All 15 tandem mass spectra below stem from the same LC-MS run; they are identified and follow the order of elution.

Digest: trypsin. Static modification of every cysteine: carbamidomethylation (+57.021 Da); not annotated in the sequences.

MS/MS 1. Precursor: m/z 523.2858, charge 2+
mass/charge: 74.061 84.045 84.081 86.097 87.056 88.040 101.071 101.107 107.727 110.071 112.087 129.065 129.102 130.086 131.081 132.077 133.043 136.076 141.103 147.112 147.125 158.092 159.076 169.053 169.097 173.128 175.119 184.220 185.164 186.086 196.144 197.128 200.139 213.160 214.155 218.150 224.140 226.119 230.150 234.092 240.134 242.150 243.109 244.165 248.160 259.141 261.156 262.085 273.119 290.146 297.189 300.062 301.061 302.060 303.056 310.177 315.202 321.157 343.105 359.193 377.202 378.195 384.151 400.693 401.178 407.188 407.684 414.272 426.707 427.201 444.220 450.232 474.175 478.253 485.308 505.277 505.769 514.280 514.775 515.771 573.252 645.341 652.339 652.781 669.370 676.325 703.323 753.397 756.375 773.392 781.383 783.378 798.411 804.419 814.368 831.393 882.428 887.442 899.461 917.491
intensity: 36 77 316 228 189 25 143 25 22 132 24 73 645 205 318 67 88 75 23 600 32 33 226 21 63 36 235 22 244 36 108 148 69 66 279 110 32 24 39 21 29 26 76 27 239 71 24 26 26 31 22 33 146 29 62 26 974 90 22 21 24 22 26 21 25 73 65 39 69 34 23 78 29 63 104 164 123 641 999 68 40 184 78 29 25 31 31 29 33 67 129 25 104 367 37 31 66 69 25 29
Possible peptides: {"QIGVRDETK": 0.95}
Elemental formula: C43H76N14O16
Observed mass: 1044.557 Da
Residues the ladder does not order: G3-D6
Assignments:
  514.775 precursor-NH3++
  129.102 y1-H2O
  514.280 precursor-H2O++
  147.112 y1
  804.419 y7
  84.081 imm K-NH3
  214.155 a2
  248.160 y2
  86.097 imm L/I
  130.086 y1-NH3
  101.071 a1
  781.383 b7-NH3
  798.411 b7
  652.339 b6-NH3
  450.232 b8++
  84.045 imm E-H2O
  882.428 b8-NH3
  230.150 y2-H2O
  74.061 imm T
  224.140 b2-H2O
  917.491 y8
  242.150 b2
  669.370 b6
  88.040 imm D
  401.178 int. RDE
  101.107 imm K
  899.461 b8
  377.202 y3
  112.087 imm R-NH3
  359.193 y3-H2O

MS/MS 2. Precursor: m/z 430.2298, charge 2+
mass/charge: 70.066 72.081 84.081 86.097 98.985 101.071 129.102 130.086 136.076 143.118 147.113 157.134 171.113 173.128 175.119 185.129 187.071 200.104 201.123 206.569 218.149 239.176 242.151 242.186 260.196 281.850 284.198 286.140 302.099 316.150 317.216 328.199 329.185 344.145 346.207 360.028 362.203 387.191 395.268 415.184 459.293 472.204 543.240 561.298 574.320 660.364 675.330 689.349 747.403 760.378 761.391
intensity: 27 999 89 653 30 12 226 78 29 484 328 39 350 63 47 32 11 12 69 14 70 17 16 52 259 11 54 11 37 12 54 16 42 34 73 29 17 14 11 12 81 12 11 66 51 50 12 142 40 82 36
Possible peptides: {"VADDIQAK": 0.99}
Elemental formula: C36H62N10O14
Observed mass: 858.445 Da
Residues the ladder does not order: none
Assignments:
  72.081 imm V
  86.097 imm L/I
  143.118 a2
  171.113 b2
  147.113 y1
  129.102 y1-H2O
  689.349 y6
  84.081 imm K-NH3
  760.378 y7
  459.293 y4
  130.086 y1-NH3
  346.207 y3
  218.149 y2
  201.123 y2-NH3
  574.320 y5
  329.185 y3-NH3
  302.099 int. ADD
  344.145 int. DDI
  328.199 y3-H2O
  242.151 int. IQ
  472.204 int. DDIQ
  415.184 int. ADDI
  200.104 int. QA
  101.071 imm Q
  187.071 int. AD
  286.140 b3
Probably mixed in: ISVAQGASK, 2+, precursor 430.75. Ions: y4 362.203, y6 561.298, y7 660.364, y8 747.403

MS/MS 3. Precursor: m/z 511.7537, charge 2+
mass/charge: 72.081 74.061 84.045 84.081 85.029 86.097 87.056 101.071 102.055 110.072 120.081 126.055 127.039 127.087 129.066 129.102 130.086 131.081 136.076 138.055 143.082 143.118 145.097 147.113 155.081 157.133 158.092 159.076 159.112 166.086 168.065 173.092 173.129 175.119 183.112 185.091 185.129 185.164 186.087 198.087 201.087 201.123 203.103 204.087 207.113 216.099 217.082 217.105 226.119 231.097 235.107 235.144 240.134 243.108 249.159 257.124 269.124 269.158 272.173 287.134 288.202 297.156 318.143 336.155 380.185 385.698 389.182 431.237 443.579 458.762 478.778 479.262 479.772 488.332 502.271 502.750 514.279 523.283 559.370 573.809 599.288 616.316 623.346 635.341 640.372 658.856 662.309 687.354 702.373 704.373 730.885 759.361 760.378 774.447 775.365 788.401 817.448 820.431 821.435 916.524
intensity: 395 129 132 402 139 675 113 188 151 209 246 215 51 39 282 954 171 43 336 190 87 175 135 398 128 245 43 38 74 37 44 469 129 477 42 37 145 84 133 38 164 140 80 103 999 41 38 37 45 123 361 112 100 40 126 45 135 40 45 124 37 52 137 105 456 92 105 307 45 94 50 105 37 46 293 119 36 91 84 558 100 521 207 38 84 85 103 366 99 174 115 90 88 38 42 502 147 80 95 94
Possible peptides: {"SFTANAGQAR": 0.99}
Elemental formula: C42H67N15O15
Observed mass: 1021.493 Da
Residues the ladder does not order: S1-F2, G7-A9
Assignments:
  207.113 a2
  616.316 y6
  788.401 y8
  175.119 y1
  687.354 y7
  235.107 b2
  431.237 y4
  502.271 y5
  120.081 imm F
  101.071 imm Q
  318.143 b3-H2O
  84.045 imm Q-NH3
  74.061 imm T
  502.750 precursor-H2O++
  87.056 imm N
  389.182 b4-H2O
  336.155 b3
  599.288 y6-NH3
  385.698 y8-H2O++
  257.124 int. ANA
  158.092 y1-NH3
  243.108 int. NAG
Probably mixed in: AGGTVTEVEEAGKKR, 3+, precursor 511.27. Ions: b2 129.066, b3 186.087, b4 287.134, y4 488.332, y5 559.370, y7 817.448, y8 916.524

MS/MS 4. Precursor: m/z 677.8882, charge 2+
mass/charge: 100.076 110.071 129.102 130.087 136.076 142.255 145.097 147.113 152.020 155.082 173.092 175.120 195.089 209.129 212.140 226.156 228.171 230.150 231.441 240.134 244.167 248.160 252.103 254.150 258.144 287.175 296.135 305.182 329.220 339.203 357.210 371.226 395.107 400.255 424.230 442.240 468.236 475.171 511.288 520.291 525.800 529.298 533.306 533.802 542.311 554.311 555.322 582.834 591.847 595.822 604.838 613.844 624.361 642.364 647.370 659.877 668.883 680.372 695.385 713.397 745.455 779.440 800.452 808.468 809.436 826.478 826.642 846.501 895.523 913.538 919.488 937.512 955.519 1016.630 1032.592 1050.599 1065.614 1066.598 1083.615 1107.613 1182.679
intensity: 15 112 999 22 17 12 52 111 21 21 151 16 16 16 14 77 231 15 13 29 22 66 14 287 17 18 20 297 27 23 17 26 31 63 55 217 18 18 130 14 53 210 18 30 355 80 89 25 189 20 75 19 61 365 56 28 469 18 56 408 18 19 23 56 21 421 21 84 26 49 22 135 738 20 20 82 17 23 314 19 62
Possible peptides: {"ATVKELASLHGTK": 0.99}
Elemental formula: C59H103N17O19
Organism: Homo sapiens
Observed mass: 1353.762 Da
Residues the ladder does not order: A1-T2
Assignments:
  129.102 y1-H2O
  955.519 y9
  668.883 precursor-H2O++
  826.478 y8
  713.397 y7
  642.364 y6
  542.311 y10++
  1083.615 y10
  305.182 y3
  254.150 b3-H2O
  228.171 int. VK
  442.240 y4
  529.298 b5
  591.847 y11++
  173.092 b2
  937.512 y9-H2O
  511.288 b5-H2O
  110.071 imm H
  147.113 y1
  555.322 y5
  1050.599 b10
  554.311 b11++
  604.838 b12++
  248.160 y2
  400.255 b4
  1182.679 y11
  808.468 y8-H2O
  695.385 y7-H2O
  424.230 y4-H2O
  525.800 b10++
  145.097 a2
  913.538 b9
  533.802 y10-NH3++
  240.134 int. KE-H2O
  329.220 int. TVK
  895.523 b9-H2O
  371.226 int. KEL
  582.834 y11-H2O++
  800.452 b8
  1066.598 y10-NH3
  244.167 a3
  130.087 y1-NH3
  155.082 b2-H2O
  296.135 int. HGT
  1032.592 b10-H2O
  1107.613 b11
  533.306 y10-H2O++
  287.175 y3-H2O
  258.144 int. KE
  1065.614 y10-H2O
  357.210 b7++
  195.089 int. HG
  230.150 y2-H2O

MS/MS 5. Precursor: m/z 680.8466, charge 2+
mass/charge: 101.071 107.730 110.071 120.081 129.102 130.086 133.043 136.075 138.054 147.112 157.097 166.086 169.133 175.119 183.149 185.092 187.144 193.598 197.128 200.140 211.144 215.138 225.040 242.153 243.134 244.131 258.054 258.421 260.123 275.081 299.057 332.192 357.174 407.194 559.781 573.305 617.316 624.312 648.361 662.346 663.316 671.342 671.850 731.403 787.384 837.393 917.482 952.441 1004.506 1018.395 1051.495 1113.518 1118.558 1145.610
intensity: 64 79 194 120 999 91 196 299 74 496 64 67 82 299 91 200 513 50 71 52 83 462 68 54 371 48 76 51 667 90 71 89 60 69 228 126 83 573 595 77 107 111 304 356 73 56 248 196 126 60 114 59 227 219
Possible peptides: {"IENSWGDKVGQK": 0.99}
Elemental formula: C59H93N17O20
Observed mass: 1359.679 Da
Residues the ladder does not order: I1-E2, G6-V9, G10-Q11
Assignments:
  129.102 y1-H2O
  147.112 y1
  215.138 a2
  243.134 b2
  731.403 y7
  917.482 y8
  559.781 y10++
  1118.558 y10
  1004.506 y9
  130.086 y1-NH3
  332.192 y3
  101.071 imm Q
  357.174 b3

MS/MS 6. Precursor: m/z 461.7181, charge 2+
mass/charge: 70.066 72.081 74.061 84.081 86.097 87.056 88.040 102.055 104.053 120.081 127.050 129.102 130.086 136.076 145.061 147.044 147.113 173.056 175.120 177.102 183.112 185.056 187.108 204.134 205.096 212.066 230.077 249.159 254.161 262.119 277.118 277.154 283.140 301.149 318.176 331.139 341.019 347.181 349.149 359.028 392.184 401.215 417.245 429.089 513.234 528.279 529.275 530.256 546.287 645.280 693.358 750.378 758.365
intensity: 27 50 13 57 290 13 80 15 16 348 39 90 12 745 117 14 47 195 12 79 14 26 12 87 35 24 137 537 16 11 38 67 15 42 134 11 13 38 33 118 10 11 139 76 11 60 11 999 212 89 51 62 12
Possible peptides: {"DGGFEVNGK": 0.99}
Elemental formula: C39H59N11O15
Observed mass: 921.422 Da
Residues the ladder does not order: D1-G2
Assignments:
  120.081 imm F
  546.287 y5
  173.056 b2
  417.245 y4
  230.077 b3
  318.176 y3
  145.061 a2
  129.102 y1-H2O
  204.134 y2
  88.040 a1
  750.378 y7
  528.279 y5-H2O
  84.081 imm K-NH3
  693.358 y6
  72.081 imm V
  147.113 y1
  301.149 y3-NH3
  347.181 y6++
  212.066 b3-H2O
  102.055 imm E
  87.056 imm N
  187.108 y2-NH3
  130.086 y1-NH3
  262.119 int. GGF

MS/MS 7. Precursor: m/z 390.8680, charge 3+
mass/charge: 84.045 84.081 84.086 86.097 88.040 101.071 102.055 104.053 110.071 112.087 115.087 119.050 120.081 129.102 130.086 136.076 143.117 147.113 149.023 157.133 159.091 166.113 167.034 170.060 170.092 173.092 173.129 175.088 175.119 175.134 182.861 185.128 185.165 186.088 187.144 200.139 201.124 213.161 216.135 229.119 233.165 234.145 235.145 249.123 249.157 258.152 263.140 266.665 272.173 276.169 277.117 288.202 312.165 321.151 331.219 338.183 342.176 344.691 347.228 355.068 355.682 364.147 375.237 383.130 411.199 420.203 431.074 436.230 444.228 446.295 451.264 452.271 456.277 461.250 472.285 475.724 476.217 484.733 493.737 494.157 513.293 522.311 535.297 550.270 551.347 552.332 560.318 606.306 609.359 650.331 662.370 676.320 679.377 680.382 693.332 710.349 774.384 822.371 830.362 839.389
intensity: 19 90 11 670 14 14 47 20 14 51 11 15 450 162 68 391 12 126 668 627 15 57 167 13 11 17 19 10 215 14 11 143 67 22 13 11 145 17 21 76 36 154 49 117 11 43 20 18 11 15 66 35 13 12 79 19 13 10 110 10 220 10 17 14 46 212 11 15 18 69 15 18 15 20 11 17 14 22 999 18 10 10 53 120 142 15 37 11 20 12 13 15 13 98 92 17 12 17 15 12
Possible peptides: {"ALFESYERR": 0.99}
Elemental formula: C52H79N15O16
Observed mass: 1169.582 Da
Residues the ladder does not order: A1-L2, Y6-E7
Assignments:
  493.737 y7++
  86.097 imm L/I
  157.133 a2
  120.081 imm F
  136.076 imm Y
  355.682 y5++
  175.119 y1
  420.203 y6++
  185.128 b2
  249.123 int. FE-CO
  331.219 y2
  277.117 int. FE
  166.113 y2++
  112.087 imm R-NH3
  102.055 imm E
  411.199 y6-H2O++
  484.733 y7-H2O++
  84.045 imm E-H2O
  710.349 y5
  822.371 b7-H2O
  312.165 y4++
  839.389 y6
  364.147 int. FES

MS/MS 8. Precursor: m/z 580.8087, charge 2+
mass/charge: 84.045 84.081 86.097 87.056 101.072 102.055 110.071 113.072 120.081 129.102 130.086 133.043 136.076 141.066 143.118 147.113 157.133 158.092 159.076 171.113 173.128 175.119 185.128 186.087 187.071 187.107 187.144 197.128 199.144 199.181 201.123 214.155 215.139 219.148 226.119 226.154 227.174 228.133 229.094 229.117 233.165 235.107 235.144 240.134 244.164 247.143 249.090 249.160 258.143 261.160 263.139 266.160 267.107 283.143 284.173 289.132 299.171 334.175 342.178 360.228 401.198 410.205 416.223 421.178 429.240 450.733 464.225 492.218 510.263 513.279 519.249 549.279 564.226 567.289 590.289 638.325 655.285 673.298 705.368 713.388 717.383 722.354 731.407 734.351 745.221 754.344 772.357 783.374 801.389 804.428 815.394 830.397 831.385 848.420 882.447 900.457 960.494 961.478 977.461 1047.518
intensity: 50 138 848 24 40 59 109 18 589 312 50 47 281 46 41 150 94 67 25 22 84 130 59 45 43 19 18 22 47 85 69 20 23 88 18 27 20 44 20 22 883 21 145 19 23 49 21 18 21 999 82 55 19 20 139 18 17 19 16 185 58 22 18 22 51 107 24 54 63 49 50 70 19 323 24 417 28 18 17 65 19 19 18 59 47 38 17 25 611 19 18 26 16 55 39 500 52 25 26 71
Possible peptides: {"LFVYAGPEHK": 0.99}
Elemental formula: C56H81N13O14
Observed mass: 1159.603 Da
Residues the ladder does not order: P7-E8
Assignments:
  261.160 b2
  233.165 a2
  86.097 imm L/I
  801.389 y7
  120.081 imm F
  900.457 y8
  638.325 y6
  567.289 y5
  129.102 y1-H2O
  136.076 imm Y
  360.228 b3
  147.113 y1
  235.144 int. VY-CO
  284.173 y2
  84.081 imm K-NH3
  110.071 imm H
  450.733 y8++
  219.148 int. FV-CO
  263.139 int. VY
  1047.518 y9
  549.279 y5-H2O
  510.263 y4
  102.055 imm E
  401.198 y7++
  266.160 y2-H2O
  84.045 imm E-H2O
  130.086 y1-NH3
  247.143 int. FV
  882.447 y8-H2O
  783.374 y7-H2O
  410.205 int. FVY
  235.107 int. YA
  334.175 int. VYA
  267.107 int. EH
  226.119 int. AGP

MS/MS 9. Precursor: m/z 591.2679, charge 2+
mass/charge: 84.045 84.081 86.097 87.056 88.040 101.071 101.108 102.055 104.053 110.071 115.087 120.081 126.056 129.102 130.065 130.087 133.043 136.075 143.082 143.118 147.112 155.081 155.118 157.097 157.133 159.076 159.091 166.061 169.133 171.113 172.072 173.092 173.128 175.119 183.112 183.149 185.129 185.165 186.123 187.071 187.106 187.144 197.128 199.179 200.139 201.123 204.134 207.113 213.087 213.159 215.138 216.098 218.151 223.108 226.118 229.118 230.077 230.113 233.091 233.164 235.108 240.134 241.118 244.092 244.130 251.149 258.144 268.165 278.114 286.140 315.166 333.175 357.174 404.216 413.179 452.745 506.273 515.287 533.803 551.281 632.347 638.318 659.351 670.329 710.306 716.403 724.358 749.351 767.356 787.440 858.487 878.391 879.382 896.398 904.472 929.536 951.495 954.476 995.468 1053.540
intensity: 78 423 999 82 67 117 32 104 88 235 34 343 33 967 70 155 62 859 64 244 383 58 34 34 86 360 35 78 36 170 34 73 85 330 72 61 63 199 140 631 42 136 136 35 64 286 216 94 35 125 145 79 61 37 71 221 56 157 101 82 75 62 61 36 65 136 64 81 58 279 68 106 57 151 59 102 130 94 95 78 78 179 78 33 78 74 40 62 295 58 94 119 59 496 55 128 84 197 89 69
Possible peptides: {"DAVEESFAEGK": 0.99}
Elemental formula: C50H76N12O21
Observed mass: 1180.521 Da
Residues the ladder does not order: D1-A2
Assignments:
  129.102 y1-H2O
  187.071 b2
  896.398 y8
  84.081 imm K-NH3
  147.112 y1
  159.076 a2
  120.081 imm F
  767.356 y7
  286.140 b3
  204.134 y2
  638.318 y6
  130.087 y1-NH3
  404.216 y4
  186.123 y2-H2O
  878.391 y8-H2O
  333.175 y3
  102.055 imm E
  995.468 y9
  84.045 imm E-H2O
  551.281 y5
  315.166 y3-H2O
  88.040 a1
  258.144 a3
  749.351 y7-H2O
  879.382 y8-NH3
  187.106 y2-NH3
  101.108 imm K

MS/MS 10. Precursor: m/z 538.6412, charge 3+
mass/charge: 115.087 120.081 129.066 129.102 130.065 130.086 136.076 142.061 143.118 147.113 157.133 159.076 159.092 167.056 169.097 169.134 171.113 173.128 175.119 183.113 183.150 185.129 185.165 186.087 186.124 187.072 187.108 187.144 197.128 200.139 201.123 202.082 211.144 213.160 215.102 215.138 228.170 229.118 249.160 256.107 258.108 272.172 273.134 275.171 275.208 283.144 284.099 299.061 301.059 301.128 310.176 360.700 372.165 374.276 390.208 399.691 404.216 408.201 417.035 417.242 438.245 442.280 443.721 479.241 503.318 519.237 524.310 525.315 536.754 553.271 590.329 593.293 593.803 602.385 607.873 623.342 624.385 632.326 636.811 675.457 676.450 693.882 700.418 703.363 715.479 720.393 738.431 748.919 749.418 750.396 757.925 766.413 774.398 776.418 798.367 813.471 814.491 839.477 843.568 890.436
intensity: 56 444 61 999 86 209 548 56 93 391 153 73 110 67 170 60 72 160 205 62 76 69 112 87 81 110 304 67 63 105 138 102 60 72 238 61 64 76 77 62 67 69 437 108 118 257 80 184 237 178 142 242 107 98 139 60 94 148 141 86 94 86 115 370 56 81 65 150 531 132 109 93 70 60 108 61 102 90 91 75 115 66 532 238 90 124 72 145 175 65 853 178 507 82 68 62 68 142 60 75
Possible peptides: {"VDGQEELKLVEVKK": 0.99}
Elemental formula: C71H124N18O24
Observed mass: 1612.902 Da
Residues the ladder does not order: G3-Q4, E5-L7
Assignments:
  129.102 y1-H2O
  757.925 y13++
  700.418 y12++
  147.113 y1
  187.108 a2
  215.102 b2
  130.086 y1-NH3
  749.418 y13-NH3++
  748.919 y13-H2O++
  275.208 y2
  607.873 y10++
  374.276 y3
  715.479 y6
  843.568 y7
  602.385 y5
  503.318 y4

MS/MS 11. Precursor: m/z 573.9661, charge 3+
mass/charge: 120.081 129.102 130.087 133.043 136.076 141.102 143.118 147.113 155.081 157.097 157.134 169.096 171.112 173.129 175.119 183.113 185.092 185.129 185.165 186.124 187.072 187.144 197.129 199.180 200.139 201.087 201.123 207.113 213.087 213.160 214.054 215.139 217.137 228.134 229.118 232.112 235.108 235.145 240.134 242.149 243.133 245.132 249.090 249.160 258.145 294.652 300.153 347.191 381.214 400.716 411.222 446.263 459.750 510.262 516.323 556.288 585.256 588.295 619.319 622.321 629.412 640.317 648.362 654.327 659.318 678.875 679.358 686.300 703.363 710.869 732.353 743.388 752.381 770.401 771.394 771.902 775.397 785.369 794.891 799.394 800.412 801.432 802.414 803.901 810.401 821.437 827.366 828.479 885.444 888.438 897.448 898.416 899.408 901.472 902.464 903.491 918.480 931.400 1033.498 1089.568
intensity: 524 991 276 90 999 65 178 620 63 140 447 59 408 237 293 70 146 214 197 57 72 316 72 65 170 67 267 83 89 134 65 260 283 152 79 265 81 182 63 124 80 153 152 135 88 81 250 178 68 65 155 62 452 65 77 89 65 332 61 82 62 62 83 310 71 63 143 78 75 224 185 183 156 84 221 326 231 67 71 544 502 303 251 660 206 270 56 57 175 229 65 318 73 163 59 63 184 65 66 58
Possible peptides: {"LGELAM[Oxidation]ADKESIVAEK": 0.99}
Elemental formula: C73H126N18O27S
Observed mass: 1718.876 Da
Residues the ladder does not order: A5-M6, A7-I12, A14-E15
Assignments:
  129.102 y1-H2O
  803.901 y15++
  147.113 y1
  171.112 b2
  771.902 y15-CH4SO++
  654.327 y12++
  130.087 y1-NH3
  300.153 b3
  775.397 y14++
  710.869 y13++
  743.388 y14-CH4SO++
  347.191 y3
  143.118 a2
  258.145 y2-H2O
  794.891 y15-H2O++
  446.263 y4
  1089.568 y10

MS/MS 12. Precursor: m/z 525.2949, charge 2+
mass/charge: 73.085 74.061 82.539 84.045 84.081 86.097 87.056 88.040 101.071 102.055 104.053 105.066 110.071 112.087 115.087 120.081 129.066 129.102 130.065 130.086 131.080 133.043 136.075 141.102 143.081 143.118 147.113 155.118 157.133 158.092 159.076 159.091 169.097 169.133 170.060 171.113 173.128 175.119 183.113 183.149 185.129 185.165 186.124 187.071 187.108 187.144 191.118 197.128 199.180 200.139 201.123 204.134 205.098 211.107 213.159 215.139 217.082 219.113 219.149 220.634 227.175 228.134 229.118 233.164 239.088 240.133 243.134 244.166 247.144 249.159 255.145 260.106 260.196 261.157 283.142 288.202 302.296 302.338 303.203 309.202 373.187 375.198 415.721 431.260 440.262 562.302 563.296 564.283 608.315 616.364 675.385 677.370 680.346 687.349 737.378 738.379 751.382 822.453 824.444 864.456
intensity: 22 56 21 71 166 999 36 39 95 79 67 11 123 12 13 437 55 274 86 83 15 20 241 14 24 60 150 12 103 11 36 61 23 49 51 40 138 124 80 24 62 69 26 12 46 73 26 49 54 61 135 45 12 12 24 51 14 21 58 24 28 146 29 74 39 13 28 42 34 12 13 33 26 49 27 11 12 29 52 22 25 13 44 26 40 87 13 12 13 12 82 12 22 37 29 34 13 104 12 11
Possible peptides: {"GAVFLMQVGK": 0.99}
Elemental formula: C48H80N12O12S
Observed mass: 1048.575 Da
Residues the ladder does not order: G1-A2
Assignments:
  86.097 imm L/I
  120.081 imm F
  129.102 y1-H2O
  84.081 imm K-NH3
  147.113 y1
  228.134 b3
  822.453 y7
  101.071 a2
  562.302 y5
  130.086 y1-NH3
  675.385 y6
  233.164 int. FL-CO
  84.045 imm Q-NH3
  104.053 imm M
  200.139 a3
  143.118 int. AV-CO
  219.149 int. VF-CO
  129.066 b2
  303.203 y3
  261.157 int. FL
  187.108 y2-NH3
  204.134 y2
  171.113 int. AV
  247.144 int. VF
  260.106 int. MQ
  186.124 y2-H2O
  431.260 y4
  373.187 int. LMQ
  375.198 b4

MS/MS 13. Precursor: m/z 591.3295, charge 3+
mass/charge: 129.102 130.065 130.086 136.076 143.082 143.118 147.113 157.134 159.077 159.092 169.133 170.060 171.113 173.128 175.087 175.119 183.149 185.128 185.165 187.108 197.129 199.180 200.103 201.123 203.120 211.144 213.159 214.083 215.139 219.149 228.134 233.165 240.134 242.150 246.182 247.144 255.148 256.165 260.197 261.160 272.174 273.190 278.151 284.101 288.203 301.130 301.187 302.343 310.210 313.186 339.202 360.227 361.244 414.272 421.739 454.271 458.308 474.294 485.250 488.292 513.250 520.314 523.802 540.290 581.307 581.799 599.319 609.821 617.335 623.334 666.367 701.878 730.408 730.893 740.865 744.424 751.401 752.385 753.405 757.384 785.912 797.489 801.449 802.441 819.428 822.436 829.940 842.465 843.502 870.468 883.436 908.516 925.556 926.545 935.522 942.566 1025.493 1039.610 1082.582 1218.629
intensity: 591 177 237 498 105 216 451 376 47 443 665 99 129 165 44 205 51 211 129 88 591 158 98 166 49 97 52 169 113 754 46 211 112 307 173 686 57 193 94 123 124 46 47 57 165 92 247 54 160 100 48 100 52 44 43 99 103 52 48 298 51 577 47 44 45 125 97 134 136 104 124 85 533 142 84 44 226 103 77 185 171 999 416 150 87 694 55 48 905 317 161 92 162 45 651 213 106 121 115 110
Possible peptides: {"LAQGALGDVMDKVVEVK": 0.90}
Elemental formula: C77H134N20O25S
Observed mass: 1770.967 Da
Residues the ladder does not order: V9-V13, V14-E15
Assignments:
  129.102 y1-H2O
  730.408 y14++
  147.113 y1
  157.134 a2
  130.086 y1-NH3
  185.128 b2
  246.182 y2
  785.912 y15-NH3++
  609.821 y11++
  666.367 y12++
  1218.629 y11
  313.186 b3
  701.878 y13++
  829.940 y16++
  474.294 y4
  523.802 y9++
  581.307 y10++
Probably mixed in: AAPVLLEPIMK, 2+, precursor 591.35. Ions: b2 143.082, b3 240.134, y2 278.151, b4 339.202, y4 488.292, y5 617.335, y7 843.502, y8 942.566

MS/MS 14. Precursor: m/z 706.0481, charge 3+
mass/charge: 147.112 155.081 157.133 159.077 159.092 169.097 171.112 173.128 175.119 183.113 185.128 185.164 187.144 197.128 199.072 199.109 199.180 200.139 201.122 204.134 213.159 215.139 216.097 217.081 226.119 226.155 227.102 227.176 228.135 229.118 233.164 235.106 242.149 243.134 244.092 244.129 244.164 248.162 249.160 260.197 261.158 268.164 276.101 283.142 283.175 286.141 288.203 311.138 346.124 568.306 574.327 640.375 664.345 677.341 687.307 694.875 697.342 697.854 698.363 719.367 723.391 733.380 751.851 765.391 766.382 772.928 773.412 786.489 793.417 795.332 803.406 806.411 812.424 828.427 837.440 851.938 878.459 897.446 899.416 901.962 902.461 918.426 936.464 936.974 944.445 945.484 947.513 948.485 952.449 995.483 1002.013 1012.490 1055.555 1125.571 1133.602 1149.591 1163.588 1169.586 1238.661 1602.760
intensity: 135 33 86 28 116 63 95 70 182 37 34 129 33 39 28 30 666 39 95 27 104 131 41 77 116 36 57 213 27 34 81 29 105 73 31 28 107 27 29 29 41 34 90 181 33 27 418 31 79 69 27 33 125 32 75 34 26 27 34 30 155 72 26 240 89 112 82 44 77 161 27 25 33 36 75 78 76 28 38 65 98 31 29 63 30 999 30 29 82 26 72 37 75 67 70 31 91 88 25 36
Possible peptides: {"LISEEVGPKGDIITNFDIR": 0.99}
Elemental formula: C94H154N24O31
Observed mass: 2115.122 Da
Residues the ladder does not order: P8-K9, G10-D11, N15-D17
Assignments:
  945.484 y17++
  199.180 a2
  288.203 y2
  765.391 y6
  227.176 b2
  175.119 y1
  723.391 y13++
  215.139 int. IT
  664.345 y5
  772.928 y14++
  902.461 y16++ M+1
  201.122 int. IS
  1163.588 y10
  346.124 int. SEE
  217.081 int. SE
  878.459 y7
  837.440 y15++
  1002.013 y18++
  173.128 int. IS-CO
  1125.571 b11
  901.962 y16++
  936.974 y17-NH3++
  216.097 int. TN
  197.128 int. IT-H2O
  183.113 int. IS-H2O
  226.155 int. PK
  828.427 y15-H2O++
  229.118 int. EV
  694.875 y12++
  155.081 int. GP
  187.144 int. IT-CO
  283.175 int. GPK
  936.464 y17-H2O++
  199.072 int. SE-H2O
  286.141 int. EVG
  1238.661 b12

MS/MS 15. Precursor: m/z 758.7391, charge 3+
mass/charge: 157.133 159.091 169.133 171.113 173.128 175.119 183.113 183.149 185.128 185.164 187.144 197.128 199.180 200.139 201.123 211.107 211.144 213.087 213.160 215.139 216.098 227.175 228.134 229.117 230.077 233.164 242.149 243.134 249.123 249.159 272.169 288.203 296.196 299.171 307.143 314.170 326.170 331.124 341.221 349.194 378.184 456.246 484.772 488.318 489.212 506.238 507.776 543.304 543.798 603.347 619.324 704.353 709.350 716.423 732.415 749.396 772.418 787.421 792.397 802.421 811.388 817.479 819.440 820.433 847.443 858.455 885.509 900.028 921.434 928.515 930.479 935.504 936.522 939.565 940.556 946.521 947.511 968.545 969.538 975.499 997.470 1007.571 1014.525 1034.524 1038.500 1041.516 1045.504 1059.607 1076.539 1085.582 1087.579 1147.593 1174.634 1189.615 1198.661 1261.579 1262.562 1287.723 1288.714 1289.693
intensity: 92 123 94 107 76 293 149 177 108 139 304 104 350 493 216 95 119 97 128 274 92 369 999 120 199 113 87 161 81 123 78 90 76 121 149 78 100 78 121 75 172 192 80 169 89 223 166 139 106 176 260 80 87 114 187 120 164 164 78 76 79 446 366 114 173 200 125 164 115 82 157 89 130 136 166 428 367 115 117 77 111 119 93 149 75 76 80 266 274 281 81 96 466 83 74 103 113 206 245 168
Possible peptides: {"NISKDTLLEAIEQSLIQACK": 0.99}
Elemental formula: C97H168N26O34S
Observed mass: 2273.195 Da
Residues the ladder does not order: N1-I2, S3-L7, C19-K20
Assignments:
  228.134 b2
  200.139 a2
  947.511 y8
  819.440 y7
  1085.582 b10
  1076.539 y9
  619.324 y5
  506.238 y4
  732.415 y6
  378.184 y3
  507.776 b9++
  772.418 b7
  930.479 y8-NH3
  307.143 y2
  543.304 b10++
  885.509 b8
  211.107 b2-NH3
  489.212 y4-NH3
  1189.615 y10
  314.170 int. LEA
  802.421 y7-NH3
  1198.661 b11